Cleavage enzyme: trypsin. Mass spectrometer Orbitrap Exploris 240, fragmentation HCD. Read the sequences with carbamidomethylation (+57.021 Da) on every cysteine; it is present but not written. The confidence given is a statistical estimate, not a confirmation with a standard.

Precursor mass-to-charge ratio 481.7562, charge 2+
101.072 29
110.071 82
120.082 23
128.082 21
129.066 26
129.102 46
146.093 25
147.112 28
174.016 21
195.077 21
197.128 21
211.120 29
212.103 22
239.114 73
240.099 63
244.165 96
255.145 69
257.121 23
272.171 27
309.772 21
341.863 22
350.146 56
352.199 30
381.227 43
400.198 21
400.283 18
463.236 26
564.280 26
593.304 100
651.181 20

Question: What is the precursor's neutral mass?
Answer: Take the m/z, subtract 1.00728, multiply what remains by 2, and you get 961.498 Da.

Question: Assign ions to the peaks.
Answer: 593.304 [y5], 244.165 [y2], 110.071 [Imm-H], 239.114 [b2-H2O], 240.099 [b2-NH3], 350.146 [internal PDH], 129.102 [y1-H2O], 381.227 [y3], 352.199 [b3-H2O], 101.072 [a1], 147.112 [y1], 564.280 [b5-H2O], 257.121 [b2]

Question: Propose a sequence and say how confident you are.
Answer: {"QQIPDHPK": "very high"}